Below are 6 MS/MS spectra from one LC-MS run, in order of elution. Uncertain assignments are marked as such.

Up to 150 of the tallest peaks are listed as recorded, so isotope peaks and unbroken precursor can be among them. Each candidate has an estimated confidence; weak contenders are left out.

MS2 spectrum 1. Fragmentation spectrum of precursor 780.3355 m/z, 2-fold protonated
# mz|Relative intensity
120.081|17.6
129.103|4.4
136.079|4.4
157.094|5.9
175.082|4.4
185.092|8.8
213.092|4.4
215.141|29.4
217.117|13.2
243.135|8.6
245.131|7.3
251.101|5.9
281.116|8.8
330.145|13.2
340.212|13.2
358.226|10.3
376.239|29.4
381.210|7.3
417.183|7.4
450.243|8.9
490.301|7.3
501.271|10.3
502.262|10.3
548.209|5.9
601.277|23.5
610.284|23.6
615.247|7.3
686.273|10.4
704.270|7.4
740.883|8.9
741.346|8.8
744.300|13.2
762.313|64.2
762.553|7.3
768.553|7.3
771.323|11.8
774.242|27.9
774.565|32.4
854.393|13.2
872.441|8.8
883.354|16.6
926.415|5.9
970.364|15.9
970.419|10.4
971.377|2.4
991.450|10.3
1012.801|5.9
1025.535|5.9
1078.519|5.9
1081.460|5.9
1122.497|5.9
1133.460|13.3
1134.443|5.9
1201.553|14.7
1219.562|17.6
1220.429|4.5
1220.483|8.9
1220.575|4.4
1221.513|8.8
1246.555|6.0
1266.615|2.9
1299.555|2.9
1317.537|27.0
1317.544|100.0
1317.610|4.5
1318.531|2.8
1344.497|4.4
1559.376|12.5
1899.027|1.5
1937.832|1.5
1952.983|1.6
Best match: EIPSYSSFTS[+79.9663]FSK, probability 75%; or EIPSYSSFTSFS[+79.9663]K, probability 15%; or EIPSYSS[+79.9663]FTSFSK, probability 5%
Peak annotations (first sequence): y3 = 381.210; y4 = 548.209; y7 = 883.354; y9 = 1133.460; y10 = 1220.483; y11 = 1317.537; b2 = 243.135; y1-H2O = 129.103; y2-NH3 = 217.117; y4-H3PO4 = 450.243; y10-H3PO4 = 1122.497; y11-H3PO4 = 1219.562; y11-H3PO4(2+) = 610.284; b10-H3PO4 = 1081.460; a2 = 215.141; p-H2O(2+) = 771.323; Imm-F = 120.081; y11-H3PO4 13C = 1220.575; y11 13C = 1318.531

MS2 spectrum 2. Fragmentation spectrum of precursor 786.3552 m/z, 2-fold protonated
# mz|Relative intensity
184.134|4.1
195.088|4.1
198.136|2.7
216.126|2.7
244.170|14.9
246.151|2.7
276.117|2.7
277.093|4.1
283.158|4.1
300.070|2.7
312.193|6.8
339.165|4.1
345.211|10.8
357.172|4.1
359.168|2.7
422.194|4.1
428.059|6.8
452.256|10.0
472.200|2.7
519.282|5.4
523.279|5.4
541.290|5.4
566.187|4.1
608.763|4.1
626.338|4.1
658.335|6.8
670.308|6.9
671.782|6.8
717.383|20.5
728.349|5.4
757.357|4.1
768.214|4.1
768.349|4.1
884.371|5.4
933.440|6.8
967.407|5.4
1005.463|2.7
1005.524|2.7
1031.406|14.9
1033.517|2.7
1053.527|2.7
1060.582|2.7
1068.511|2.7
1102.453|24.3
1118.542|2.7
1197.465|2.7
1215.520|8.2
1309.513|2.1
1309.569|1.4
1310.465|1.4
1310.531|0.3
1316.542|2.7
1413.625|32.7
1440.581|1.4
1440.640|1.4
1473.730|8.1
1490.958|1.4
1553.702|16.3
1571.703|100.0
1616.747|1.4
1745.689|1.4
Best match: GTPTLAM[+15.9949]S[+79.9663]PTSSTPK, probability 98%
PTMs: oxidation on M7 and phosphorylation on S8
Peak annotations: y2 = 244.170; y3 = 345.211; y5 = 519.282; y7 = 717.383; y8 = 884.371; y9 = 1031.406; y10 = 1102.453; y11 = 1215.520; y13 = 1413.625; b4 = 357.172; b6 = 541.290; y9-H3PO4 = 933.440; y9-CH4SO = 967.407; y13-H3PO4(2+) = 658.335; b4-H2O = 339.165; b5-H2O = 452.256; b6-H2O = 523.279; b7-H2O = 670.308; b8-H3PO4 = 757.357; p = 1571.703; internal TSS = 276.117

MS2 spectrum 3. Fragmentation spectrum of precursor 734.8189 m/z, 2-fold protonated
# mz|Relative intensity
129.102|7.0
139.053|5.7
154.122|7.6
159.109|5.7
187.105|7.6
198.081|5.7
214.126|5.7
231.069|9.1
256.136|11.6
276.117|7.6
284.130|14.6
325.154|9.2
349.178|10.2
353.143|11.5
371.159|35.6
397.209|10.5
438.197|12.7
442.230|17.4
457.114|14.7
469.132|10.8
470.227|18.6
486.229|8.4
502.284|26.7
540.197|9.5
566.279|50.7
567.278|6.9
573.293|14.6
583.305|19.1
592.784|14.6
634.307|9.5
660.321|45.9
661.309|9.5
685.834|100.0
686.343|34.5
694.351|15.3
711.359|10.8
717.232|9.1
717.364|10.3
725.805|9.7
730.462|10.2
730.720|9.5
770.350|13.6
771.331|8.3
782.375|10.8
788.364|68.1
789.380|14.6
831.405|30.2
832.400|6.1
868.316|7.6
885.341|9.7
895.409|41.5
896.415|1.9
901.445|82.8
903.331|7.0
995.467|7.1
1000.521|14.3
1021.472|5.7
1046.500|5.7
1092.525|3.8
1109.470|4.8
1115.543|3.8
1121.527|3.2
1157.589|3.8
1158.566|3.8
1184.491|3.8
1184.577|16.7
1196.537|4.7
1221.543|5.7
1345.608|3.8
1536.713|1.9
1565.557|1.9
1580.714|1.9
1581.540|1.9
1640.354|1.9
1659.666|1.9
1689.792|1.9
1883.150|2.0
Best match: SVS[+79.9663]DVIQSSHSSR, probability 90%
PTMs: phosphorylation on S3
Peak annotations: y3 = 349.178; y7 = 788.364; y8 = 901.445; y9 = 1000.521; y10 = 1115.543; b2 = 187.105; b4 = 469.132; y7-H2O = 770.350; y7-NH3 = 771.331; y11-H3PO4 = 1184.577; y11-H3PO4(2+) = 592.784; b4-H3PO4 = 371.159; b5-H3PO4 = 470.227; b6-H3PO4 = 583.305; b7-H3PO4 = 711.359; b12-H3PO4 = 1196.537; p-H3PO4(2+) = 685.834

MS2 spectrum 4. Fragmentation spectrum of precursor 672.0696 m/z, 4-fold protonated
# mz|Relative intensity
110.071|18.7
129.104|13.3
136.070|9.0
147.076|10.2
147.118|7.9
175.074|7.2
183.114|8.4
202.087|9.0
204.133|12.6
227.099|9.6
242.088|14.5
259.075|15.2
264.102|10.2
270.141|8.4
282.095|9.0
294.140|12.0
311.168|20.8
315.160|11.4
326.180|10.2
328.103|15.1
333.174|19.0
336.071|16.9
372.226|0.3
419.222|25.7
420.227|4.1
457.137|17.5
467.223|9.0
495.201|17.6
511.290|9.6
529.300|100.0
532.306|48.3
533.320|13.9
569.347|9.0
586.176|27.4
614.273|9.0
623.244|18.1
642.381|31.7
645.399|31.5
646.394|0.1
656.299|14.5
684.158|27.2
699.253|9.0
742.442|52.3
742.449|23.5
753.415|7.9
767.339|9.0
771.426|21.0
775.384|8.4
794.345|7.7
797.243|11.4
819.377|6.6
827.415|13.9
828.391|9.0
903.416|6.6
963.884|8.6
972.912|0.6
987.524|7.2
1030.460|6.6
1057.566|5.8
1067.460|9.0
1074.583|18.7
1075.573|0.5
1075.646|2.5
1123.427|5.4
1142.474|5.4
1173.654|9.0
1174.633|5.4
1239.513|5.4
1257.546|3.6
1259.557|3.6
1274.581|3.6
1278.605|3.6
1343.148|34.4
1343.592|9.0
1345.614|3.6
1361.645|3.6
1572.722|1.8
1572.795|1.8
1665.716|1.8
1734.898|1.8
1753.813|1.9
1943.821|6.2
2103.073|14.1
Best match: SSS[+79.9663]LQPEGKEDHHVSGTSPILNSAK, probability 60%; or S[+79.9663]SSLQPEGKEDHHVSGTSPILNSAK, probability 20%; or SS[+79.9663]SLQPEGKEDHHVSGTSPILNSAK, probability 10%
Peak annotations (first sequence): y4 = 419.222; y5 = 532.306; y6 = 645.399; y7 = 742.449; y11 = 1074.583; y12 = 1173.654; y20 = 2103.073; b2 = 175.074; b18 = 1943.821; y1-H2O = 129.104; y11-NH3 = 1057.566; b18-NH3(2+) = 963.884; a2 = 147.076; Imm-H = 110.071; y4 13C = 420.227

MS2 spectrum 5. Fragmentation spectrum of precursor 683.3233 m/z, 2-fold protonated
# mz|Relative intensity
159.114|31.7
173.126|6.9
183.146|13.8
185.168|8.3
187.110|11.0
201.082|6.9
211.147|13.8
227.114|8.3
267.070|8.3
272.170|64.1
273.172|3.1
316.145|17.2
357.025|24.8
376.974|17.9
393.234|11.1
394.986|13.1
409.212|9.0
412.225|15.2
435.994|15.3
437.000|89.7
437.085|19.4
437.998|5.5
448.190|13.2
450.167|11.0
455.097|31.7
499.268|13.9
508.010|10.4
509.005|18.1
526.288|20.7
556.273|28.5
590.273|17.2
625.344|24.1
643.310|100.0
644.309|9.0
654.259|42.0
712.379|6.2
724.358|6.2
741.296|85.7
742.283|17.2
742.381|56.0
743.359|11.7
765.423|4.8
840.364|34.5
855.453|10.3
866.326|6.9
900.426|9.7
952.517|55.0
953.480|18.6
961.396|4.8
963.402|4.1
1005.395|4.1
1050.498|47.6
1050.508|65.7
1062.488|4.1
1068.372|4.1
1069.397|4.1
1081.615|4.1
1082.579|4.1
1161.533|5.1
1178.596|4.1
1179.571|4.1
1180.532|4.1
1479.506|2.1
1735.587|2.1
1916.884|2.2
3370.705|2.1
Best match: SVEPLVSGSAS[+79.9663]PR, probability 98%
PTMs: phosphorylation on S11
Peak annotations: y2 = 272.170; y6 = 654.259; y7 = 741.296; y8 = 840.364; y10 = 1050.498; y11(2+) = 590.273; b2 = 187.110; b3 = 316.145; b5 = 526.288; b6 = 625.344; b7 = 712.379; y4-H3PO4 = 412.225; y5-H3PO4 = 499.268; y6-H3PO4 = 556.273; y7-H3PO4 = 643.310; y8-H3PO4 = 742.381; y9-H3PO4 = 855.453; y10-H3PO4 = 952.517; y11-H2O = 1161.533; a2 = 159.114; y2 13C = 273.172; y7-H3PO4 13C = 644.309

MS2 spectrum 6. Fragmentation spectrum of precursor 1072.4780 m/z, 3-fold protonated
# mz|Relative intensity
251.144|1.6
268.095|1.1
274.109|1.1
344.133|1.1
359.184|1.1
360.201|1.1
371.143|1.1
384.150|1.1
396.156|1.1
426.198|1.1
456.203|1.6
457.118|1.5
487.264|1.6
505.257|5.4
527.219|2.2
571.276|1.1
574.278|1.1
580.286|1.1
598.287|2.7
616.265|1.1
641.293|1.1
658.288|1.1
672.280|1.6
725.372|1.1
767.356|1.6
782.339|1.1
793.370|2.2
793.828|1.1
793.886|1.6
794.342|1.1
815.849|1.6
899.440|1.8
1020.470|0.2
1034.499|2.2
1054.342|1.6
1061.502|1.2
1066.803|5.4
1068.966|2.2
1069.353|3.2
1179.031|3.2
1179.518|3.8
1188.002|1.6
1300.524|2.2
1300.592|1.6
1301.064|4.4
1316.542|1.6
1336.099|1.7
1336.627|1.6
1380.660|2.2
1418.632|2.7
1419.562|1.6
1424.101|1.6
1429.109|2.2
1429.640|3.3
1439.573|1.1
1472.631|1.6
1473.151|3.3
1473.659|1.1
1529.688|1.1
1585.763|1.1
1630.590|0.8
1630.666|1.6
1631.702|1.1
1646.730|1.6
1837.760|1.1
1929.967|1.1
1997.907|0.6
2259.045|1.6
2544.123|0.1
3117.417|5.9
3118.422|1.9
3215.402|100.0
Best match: ASISGEAGGEPHLHQNPDGTTSTEGIS[+79.9663]PSSSK, probability 75%
Peak annotations: y5 = 505.257; y14 = 1418.632; y16 = 1630.666; y16(2+) = 815.849; y22(2+) = 1179.031; y25(2+) = 1300.592; y26(2+) = 1336.099; y28(2+) = 1429.109; y29(2+) = 1472.631; b16 = 1585.763; b16(2+) = 793.370; b26 = 2544.123; y6-H3PO4 = 574.278; y11-H3PO4 = 1061.502; y13-H2O(2+) = 672.280; y17-H3PO4 = 1646.730; y22-H3PO4 = 2259.045; b7-H2O = 598.287; b21-NH3(2+) = 1020.470; p-NH3(3+) = 1066.803

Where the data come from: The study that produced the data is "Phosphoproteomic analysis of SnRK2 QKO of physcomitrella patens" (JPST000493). Phosphopeptide analysis by LC-MS/MS on a TripleTOF 5600; identification with Mascot and label-free quantification with Skyline. Sample details: organism: Physcomitrella patens. For digestion, trypsin was used. MS used: TripleTOF 5600.